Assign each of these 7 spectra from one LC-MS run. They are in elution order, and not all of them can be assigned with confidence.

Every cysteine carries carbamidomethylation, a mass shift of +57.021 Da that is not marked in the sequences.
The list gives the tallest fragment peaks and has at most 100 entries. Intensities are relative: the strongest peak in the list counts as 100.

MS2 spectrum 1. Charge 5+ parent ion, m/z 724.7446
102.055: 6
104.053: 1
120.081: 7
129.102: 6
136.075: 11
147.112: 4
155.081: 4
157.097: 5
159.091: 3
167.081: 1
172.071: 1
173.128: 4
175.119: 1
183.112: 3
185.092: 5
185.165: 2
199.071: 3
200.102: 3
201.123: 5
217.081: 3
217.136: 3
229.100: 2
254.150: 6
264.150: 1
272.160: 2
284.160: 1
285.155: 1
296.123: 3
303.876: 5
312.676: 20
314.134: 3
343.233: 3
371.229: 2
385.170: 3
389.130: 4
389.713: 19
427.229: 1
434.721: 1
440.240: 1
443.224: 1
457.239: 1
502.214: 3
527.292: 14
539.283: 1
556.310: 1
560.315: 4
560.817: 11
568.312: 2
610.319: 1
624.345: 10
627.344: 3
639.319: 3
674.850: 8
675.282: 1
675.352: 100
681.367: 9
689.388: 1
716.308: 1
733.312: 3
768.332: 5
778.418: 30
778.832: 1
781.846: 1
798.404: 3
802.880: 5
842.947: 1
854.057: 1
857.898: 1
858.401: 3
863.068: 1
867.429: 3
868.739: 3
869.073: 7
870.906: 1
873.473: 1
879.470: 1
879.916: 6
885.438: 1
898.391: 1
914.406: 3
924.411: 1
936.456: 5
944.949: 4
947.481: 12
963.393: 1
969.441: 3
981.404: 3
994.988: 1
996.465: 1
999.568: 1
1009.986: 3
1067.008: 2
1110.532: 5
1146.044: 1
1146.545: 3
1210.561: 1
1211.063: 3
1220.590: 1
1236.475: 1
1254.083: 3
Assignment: VTAVNAAGNSEPSEASNFISCREPSYTPGPPSAPR via the M+2 peak
Match probability: 99%
Other candidates: none close
Elemental formula: C153H237N45O55S | Taxon: Homo sapiens
Matched peaks: 175.119 y1 | 527.292 y5 | 264.150 y5^2 | 624.345 y6 | 312.676 y6^2 | 681.367 y7 | 778.418 y8 | 389.713 y8^2 | 879.470 y9 | 440.240 y9^2 | 879.916 y16^2 | 936.456 y17^2 | 1009.986 y18^2 | 1067.008 y19^2 | 1110.532 y20^2 | 1146.044 y21^2 | 1210.561 y22^2 | 1254.083 y23^2 | 868.739 y24^3 | 201.123 b2 | 272.160 b3 | 371.229 b4 | 556.310 b6 | 627.344 b7 | 798.404 b9 | 885.438 b10 | 870.906 y16-H2O^2 | 183.112 b2-H2O | 254.150 b3-H2O | 539.283 b6-NH3 | 610.319 b7-NH3 | 867.429 b10-H2O | 996.465 b11-H2O | 173.128 a2 | 343.233 a4 | 155.081 internal-PG | 157.097 internal-PS-CO | 167.081 internal-PS-H2O | 172.071 internal-GN | 185.092 internal-PS | 199.071 internal-SE-H2O | 200.102 internal-AAG | 217.081 internal-SE | 285.155 internal-AVN | 296.123 internal-SEP-H2O | 314.134 internal-SEP | 385.170 internal-PSEA | 102.055 imm. E | 120.081 imm. F | 136.075 imm. Y | 869.073 y24^3 iso1 | 1146.545 y21^2 iso1 | 1211.063 y22^2 iso1

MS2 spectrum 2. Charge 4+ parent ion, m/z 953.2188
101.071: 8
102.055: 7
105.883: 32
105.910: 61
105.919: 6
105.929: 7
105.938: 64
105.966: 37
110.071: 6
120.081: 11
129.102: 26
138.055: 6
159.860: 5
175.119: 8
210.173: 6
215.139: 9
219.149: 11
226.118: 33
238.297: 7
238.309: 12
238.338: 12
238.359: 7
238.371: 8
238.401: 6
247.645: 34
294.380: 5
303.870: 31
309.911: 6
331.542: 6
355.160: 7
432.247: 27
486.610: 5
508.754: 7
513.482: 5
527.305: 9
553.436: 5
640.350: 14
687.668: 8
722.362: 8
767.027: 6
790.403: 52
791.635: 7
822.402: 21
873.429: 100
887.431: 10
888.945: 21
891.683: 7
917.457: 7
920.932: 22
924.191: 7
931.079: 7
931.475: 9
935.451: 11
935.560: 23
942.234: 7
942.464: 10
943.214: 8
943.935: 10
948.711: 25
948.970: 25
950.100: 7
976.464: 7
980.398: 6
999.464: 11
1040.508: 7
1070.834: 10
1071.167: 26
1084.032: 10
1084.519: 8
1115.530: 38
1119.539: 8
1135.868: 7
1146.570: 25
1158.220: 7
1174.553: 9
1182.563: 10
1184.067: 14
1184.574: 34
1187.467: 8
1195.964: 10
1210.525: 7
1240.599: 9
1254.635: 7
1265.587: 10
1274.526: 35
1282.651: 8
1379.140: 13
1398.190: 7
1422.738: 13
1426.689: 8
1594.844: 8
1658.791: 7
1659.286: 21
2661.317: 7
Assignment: VFPVRPGSGRPEGGADSSGVGAEAELQANPFYDRYR via the M+1 peak
Match probability: 90%
Other candidates: none close
Elemental formula: C166H250N50O54 | Taxon: Homo sapiens
Matched peaks: 175.119 y1 | 247.645 y3^2 | 508.754 y7^2 | 1115.530 y20^2 | 1265.587 y24^2 | 1070.834 y31^3 | 527.305 b10^2 | 640.350 b12^2 | 790.403 b16^2 | 1084.032 b23^2 | 1119.539 b24^2 | 1184.067 b25^2 | 1240.599 b26^2 | 999.464 y7-NH3 | 2661.317 b28-H2O | 219.149 a2 | 948.711 precursor-NH3^4 | 101.071 imm. Q | 102.055 imm. E | 120.081 imm. F | 948.970 precursor-NH3^4 iso1 | 1071.167 y31^3 iso1 | 1184.574 b25^2 iso1

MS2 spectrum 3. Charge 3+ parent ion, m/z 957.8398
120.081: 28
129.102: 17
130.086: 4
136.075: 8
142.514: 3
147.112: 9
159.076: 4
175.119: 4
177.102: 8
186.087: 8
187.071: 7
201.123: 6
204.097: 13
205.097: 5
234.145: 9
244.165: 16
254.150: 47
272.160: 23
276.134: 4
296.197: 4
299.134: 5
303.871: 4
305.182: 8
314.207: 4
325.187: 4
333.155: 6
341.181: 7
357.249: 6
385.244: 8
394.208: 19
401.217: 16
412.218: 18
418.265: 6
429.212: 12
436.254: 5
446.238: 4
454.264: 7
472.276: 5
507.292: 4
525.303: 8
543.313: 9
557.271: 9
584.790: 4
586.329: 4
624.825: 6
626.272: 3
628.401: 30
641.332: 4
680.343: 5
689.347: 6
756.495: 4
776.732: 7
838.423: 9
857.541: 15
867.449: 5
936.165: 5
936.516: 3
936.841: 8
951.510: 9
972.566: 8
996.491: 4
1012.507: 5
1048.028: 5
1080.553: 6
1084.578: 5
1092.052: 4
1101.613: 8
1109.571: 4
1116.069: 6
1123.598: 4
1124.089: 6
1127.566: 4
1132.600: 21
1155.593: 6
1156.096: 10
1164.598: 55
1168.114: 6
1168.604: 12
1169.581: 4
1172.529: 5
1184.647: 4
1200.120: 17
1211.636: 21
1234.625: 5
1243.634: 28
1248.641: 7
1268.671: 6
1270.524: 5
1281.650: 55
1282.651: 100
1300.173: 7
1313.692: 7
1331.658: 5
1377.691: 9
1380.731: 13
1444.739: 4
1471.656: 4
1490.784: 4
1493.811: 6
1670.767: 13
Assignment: ASLLSAPPCRDIVIEM[Oxidation]EDTKPLLASK via the M+1 peak
Match probability: 99%
Other candidates: none close
Elemental formula: C124H212N32O41S2 | Taxon: Homo sapiens
Matched peaks: 147.112 y1 | 234.145 y2 | 305.182 y3 | 418.265 y4 | 628.401 y6 | 756.495 y7 | 857.541 y8 | 972.566 y9 | 1101.613 y10 | 1248.641 y11 | 624.825 y11^2 | 1377.691 y12 | 689.347 y12^2 | 1490.784 y13 | 1116.069 y19^2 | 1164.598 y20^2 | 1200.120 y21^2 | 1243.634 y22^2 | 1300.173 y23^2 | 159.076 b2 | 272.160 b3 | 385.244 b4 | 472.276 b5 | 543.313 b6 | 584.790 b11^2 | 1281.650 b12 | 641.332 b12^2 | 1380.731 b13 | 1493.811 b14 | 129.102 y1-H2O | 130.086 y1-NH3 | 201.123 y4-NH3^2 | 1084.578 y10-NH3 | 1184.647 y11-CH4SO | 1313.692 y12-CH4SO | 680.343 y12-H2O^2 | 1132.600 y20-CH4SO^2 | 1155.593 y20-H2O^2 | 1156.096 y20-NH3^2 | 1168.114 y21-CH4SO^2 | 1211.636 y22-CH4SO^2 | 1234.625 y22-H2O^2 | 254.150 b3-H2O | 454.264 b5-H2O | 525.303 b6-H2O | 244.165 a3 | 357.249 a4 | 936.165 precursor-CH4SO^3 | 951.510 precursor-H2O^3 | 296.197 internal-SLL-H2O | 314.207 internal-SLL | 626.272 internal-PPCRD | 1282.651 b12 iso1

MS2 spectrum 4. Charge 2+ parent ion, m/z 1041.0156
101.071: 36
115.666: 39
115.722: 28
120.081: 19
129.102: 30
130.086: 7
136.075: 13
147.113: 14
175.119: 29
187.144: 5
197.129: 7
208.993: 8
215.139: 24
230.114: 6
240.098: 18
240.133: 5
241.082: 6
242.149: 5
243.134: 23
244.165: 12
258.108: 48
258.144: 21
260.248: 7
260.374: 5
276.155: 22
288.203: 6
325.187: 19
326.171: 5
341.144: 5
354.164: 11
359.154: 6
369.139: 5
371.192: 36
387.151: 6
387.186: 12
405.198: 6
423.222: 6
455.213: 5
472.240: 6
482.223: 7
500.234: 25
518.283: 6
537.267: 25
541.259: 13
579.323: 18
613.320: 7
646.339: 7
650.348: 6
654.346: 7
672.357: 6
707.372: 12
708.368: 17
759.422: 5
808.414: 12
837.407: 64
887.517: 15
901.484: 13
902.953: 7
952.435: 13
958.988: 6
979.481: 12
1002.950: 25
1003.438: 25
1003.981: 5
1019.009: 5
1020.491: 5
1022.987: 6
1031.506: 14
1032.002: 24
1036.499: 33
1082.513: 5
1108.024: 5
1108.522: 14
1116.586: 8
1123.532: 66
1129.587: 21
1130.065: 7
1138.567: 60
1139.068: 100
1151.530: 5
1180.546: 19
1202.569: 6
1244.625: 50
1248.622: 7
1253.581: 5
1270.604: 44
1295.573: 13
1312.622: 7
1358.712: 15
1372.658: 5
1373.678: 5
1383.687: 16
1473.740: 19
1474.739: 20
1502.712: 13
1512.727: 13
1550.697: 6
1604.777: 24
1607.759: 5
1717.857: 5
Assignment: LQQLFRDVEDEETW[Trp->Kynurenin]IR
Match probability: 75%
Other candidates: none close
Matched peaks: 175.119 y1 | 288.203 y2 | 579.323 y4 | 708.368 y5 | 837.407 y6 | 952.435 y7 | 1180.546 y9 | 1295.573 y10 | 242.149 b2 | 901.484 b7 | 1129.587 b9 | 1244.625 b10 | 1373.678 b11 | 1502.712 b12 | 1032.002 precursor-H2O^2 | 101.071 imm. Q | 120.081 imm. F

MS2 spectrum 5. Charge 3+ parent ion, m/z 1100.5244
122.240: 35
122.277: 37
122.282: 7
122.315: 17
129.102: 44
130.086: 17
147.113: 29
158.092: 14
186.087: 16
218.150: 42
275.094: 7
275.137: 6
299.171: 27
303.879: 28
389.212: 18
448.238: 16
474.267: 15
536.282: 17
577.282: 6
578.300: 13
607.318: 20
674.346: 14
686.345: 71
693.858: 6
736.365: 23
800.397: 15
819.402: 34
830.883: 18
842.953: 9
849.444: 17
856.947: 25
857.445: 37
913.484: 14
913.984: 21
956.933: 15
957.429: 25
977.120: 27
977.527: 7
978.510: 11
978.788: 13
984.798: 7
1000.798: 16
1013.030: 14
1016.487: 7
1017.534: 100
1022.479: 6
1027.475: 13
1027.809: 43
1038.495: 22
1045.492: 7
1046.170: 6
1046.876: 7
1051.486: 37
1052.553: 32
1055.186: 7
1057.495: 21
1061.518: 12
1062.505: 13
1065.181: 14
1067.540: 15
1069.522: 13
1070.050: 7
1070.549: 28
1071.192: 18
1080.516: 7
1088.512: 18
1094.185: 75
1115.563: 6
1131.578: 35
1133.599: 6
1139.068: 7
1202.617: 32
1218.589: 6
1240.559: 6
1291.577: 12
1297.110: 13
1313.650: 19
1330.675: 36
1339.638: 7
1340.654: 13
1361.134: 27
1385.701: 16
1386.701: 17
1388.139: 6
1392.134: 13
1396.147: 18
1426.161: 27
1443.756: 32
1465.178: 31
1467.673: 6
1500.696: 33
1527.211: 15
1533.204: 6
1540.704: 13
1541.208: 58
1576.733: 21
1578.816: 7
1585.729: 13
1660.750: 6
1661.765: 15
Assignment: NALAHALQSARHDCDLLREQYEEETEAK via the M+2 peak
Match probability: 85%
Other candidates: none close
Elemental formula: C137H217N43O50S
Matched peaks: 147.113 y1 | 218.150 y2 | 448.238 y4 | 577.282 y5 | 819.402 y13^2 | 956.933 y15^2 | 1396.147 y23^2 | 186.087 b2 | 299.171 b3 | 578.300 b6 | 1385.701 b13 | 1660.750 b15 | 830.883 b15^2 | 1361.134 b23^2 | 1540.704 b26^2 | 129.102 y1-H2O | 130.086 y1-NH3 | 1467.673 b25-NH3^2 | 158.092 a2 | 1094.185 precursor-NH3^3 | 957.429 y15^2 iso1 | 1386.701 b13 iso1 | 1541.208 b26^2 iso1 | 1661.765 b15 iso1

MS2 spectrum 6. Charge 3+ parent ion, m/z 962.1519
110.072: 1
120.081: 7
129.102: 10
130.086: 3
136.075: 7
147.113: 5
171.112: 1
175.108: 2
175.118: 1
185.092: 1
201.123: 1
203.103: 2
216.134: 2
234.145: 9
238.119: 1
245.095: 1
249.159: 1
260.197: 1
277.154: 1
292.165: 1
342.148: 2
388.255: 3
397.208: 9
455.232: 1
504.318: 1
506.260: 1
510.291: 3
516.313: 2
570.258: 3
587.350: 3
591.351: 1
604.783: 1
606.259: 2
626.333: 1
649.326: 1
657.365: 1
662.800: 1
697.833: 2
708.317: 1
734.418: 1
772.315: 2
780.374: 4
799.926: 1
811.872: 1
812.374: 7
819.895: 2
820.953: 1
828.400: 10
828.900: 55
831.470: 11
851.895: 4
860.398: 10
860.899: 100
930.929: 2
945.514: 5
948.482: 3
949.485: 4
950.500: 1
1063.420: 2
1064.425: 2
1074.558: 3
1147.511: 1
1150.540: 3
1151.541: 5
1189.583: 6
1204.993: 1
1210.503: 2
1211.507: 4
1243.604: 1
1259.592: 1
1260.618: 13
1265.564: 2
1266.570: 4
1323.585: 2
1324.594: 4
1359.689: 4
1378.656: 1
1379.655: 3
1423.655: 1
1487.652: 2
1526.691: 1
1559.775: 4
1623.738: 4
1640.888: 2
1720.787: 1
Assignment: LYKVSN[Deamidated]GAGTM[Oxidation]SVSLVADENPFAQGALK
Match probability: 85%
Other candidates: none close
Elemental formula: C126H202N32O43S | Taxon: Homo sapiens
Matched peaks: 147.113 y1 | 260.197 y2 | 388.255 y4 | 516.313 y5 | 587.350 y6 | 734.418 y7 | 831.470 y8 | 945.514 y9 | 1074.558 y10 | 1189.583 y11 | 1260.618 y12 | 1359.689 y13 | 277.154 b2 | 504.318 b4 | 591.351 b5 | 129.102 y1-H2O | 130.086 y1-NH3 | 1243.604 y12-NH3 | 604.783 b12-H2O^2 | 697.833 b14-H2O^2 | 249.159 a2 | 120.081 imm. F | 136.075 imm. Y

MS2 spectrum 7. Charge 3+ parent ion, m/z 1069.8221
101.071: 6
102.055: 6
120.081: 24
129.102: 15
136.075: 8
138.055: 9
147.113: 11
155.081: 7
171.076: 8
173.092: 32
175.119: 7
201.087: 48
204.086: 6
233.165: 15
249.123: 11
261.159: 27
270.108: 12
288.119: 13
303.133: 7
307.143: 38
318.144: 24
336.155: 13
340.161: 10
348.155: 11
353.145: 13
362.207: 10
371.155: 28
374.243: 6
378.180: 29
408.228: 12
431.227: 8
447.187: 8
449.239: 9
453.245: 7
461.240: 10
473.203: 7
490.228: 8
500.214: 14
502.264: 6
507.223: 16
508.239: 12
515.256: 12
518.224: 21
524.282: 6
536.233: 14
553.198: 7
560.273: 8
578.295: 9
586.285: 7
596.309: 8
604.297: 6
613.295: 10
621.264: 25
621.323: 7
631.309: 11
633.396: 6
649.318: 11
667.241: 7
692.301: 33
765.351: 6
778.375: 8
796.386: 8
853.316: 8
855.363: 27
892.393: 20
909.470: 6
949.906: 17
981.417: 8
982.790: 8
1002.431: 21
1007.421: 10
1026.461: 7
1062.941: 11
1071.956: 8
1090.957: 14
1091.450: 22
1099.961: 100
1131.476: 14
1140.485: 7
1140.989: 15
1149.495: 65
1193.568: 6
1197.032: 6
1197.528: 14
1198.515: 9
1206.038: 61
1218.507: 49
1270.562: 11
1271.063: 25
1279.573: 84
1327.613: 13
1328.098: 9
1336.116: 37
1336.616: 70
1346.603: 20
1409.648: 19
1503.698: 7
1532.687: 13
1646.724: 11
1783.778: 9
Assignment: AESTFLFLVGQDDHNWKSEFYANEACK via the M+1 peak
Match probability: 99%
Other candidates: none close
Elemental formula: C144H204N36O46S
Matched peaks: 147.113 y1 | 307.143 y2 | 378.180 y3 | 507.223 y4 | 621.264 y5 | 692.301 y6 | 855.363 y7 | 1002.431 y8 | 1131.476 y9 | 1218.507 y10 | 1346.603 y11 | 1532.687 y12 | 1646.724 y13 | 1783.778 y14 | 892.393 y14^2 | 949.906 y15^2 | 1007.421 y16^2 | 1099.961 y18^2 | 1149.495 y19^2 | 1206.038 y20^2 | 1279.573 y21^2 | 1336.116 y22^2 | 1409.648 y23^2 | 1503.698 y25^2 | 201.087 b2 | 288.119 b3 | 536.233 b5 | 649.318 b6 | 796.386 b7 | 909.470 b8 | 129.102 y1-H2O | 1062.941 y17-NH3^2 | 1090.957 y18-H2O^2 | 1091.450 y18-NH3^2 | 1140.485 y19-H2O^2 | 1140.989 y19-NH3^2 | 1197.032 y20-H2O^2 | 1197.528 y20-NH3^2 | 1270.562 y21-H2O^2 | 1271.063 y21-NH3^2 | 270.108 b3-H2O | 371.155 b4-H2O | 518.224 b5-H2O | 631.309 b6-H2O | 778.375 b7-H2O | 173.092 a2 | 508.239 a5 | 621.323 a6 | 233.165 internal-FL-CO | 249.123 internal-TF | 261.159 internal-FL | 318.144 internal-STF-H2O | 336.155 internal-STF | 362.207 internal-TFL | 374.243 internal-LFL | 408.228 internal-FLF | 449.239 internal-STFL | 101.071 imm. Q | 102.055 imm. E | 120.081 imm. F | 136.075 imm. Y | 1336.616 y22^2 iso1

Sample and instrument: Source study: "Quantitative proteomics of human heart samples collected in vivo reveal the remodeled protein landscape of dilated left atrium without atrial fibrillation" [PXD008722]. In terms of species, the sample is from Homo sapiens. Sample conditions: material: right atrium biopsy; clinical group: mitral valve regurgitation; fraction: 1. Cleavage enzyme: trypsin. Measured on Q Exactive (HCD).